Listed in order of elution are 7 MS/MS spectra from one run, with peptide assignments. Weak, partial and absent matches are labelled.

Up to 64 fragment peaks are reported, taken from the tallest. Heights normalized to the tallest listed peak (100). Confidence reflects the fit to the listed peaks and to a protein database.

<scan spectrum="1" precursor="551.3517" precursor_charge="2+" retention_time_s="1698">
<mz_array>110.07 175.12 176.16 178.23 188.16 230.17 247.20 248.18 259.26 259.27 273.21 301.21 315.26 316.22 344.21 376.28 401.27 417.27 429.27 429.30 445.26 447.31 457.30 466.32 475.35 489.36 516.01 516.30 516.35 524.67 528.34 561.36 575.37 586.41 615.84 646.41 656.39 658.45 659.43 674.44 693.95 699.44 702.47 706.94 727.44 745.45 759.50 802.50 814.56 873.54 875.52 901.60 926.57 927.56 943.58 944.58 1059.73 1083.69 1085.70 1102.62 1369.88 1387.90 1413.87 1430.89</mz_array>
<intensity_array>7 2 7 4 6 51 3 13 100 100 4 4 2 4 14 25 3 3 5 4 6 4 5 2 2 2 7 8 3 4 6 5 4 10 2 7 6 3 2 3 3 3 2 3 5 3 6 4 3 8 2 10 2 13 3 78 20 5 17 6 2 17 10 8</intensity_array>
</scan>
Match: [TMT6plex]-AASGPIK[TMT6plex]
Reliability: 40%
Assigned peaks:
230.17  whole tag
273.21  a1
301.21  b1
376.28  y1
489.36  y2
516.30  b4
586.41  y3

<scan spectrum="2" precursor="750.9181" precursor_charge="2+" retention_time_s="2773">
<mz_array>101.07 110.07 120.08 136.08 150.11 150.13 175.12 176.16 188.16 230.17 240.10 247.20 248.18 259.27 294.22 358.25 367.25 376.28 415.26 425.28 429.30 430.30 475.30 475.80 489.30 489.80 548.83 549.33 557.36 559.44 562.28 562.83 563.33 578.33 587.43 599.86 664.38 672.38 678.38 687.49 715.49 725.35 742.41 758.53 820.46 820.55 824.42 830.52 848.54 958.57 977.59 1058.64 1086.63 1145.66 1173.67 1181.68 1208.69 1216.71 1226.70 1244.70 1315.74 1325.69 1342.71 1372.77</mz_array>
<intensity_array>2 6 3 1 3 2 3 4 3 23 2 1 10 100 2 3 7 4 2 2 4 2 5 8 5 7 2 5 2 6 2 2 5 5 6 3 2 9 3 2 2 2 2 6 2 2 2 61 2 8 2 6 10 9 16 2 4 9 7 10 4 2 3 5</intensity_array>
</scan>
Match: unassigned

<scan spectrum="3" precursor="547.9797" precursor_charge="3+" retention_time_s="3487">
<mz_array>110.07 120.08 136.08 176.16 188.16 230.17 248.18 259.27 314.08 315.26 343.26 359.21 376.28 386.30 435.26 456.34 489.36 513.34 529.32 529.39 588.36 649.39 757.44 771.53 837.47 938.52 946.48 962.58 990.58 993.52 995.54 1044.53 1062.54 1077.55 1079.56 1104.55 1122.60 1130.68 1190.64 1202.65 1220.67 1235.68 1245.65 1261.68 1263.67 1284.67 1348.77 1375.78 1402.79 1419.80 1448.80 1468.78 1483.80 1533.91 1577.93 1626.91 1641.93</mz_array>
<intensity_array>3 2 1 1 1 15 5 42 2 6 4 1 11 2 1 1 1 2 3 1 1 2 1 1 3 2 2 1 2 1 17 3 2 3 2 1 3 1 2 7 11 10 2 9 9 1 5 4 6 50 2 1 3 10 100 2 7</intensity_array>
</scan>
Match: unknown

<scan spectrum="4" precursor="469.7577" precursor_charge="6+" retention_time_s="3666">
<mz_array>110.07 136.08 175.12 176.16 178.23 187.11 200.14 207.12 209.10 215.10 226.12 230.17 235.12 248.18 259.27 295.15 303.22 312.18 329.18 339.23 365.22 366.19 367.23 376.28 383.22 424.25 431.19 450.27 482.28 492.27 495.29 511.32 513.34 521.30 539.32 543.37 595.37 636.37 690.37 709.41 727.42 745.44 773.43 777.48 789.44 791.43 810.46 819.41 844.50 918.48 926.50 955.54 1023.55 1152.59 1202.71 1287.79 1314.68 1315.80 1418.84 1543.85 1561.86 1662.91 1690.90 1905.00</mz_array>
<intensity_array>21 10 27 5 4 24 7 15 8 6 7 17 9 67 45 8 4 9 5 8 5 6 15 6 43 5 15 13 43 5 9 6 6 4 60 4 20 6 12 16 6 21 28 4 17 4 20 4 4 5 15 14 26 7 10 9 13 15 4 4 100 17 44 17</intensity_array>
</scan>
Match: no peptide assigned

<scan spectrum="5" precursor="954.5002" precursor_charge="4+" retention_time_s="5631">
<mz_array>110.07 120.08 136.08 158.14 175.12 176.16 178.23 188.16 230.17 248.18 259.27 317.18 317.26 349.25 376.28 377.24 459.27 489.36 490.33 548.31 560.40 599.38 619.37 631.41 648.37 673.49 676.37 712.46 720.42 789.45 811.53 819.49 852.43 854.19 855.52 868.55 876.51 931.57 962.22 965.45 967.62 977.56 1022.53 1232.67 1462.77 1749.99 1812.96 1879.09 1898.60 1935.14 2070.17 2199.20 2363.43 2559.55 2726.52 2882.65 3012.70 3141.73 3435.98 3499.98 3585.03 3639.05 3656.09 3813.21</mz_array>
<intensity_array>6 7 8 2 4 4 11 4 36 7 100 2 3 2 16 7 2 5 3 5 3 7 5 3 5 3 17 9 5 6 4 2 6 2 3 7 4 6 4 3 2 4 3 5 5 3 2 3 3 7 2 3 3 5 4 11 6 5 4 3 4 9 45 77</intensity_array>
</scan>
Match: unidentified

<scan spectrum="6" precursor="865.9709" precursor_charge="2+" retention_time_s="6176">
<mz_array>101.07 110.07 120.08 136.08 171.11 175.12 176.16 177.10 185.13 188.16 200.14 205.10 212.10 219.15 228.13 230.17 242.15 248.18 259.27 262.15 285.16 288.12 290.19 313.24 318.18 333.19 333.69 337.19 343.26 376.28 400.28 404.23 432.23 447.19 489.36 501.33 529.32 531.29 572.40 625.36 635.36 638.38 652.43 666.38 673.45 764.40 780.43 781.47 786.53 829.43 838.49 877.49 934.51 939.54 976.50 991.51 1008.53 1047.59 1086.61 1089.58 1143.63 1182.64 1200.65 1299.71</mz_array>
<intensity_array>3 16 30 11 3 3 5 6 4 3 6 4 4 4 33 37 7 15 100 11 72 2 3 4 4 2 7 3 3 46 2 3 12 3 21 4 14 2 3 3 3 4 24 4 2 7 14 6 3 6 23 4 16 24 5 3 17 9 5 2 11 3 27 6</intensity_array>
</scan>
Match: unidentified

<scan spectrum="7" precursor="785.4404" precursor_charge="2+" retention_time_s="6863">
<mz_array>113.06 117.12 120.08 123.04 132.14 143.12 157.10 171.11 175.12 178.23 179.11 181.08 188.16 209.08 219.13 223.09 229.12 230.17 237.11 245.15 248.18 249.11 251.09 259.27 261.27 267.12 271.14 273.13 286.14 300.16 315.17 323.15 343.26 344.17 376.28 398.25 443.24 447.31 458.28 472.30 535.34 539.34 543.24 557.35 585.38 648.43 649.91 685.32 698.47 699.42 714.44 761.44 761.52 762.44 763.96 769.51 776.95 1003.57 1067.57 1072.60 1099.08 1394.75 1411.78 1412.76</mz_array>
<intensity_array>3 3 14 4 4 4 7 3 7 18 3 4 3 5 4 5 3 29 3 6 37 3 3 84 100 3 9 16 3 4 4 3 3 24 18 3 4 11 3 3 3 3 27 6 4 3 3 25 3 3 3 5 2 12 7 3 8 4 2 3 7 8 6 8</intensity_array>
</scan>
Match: no reliable match

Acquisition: Sampled organism(s): Bacillus subtilis PY79. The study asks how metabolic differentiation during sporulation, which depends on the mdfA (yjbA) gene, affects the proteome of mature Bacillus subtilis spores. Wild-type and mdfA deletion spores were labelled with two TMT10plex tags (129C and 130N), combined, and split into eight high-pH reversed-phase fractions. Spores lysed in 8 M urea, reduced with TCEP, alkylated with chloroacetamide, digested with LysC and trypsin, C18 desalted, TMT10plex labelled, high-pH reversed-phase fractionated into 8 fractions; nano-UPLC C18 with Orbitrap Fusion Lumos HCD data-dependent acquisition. Recorded for this sample: strain: PY79; material: mature spores; extract: high pH reversed-phase peptide fraction; fraction: 5. Digestion protease: trypsin.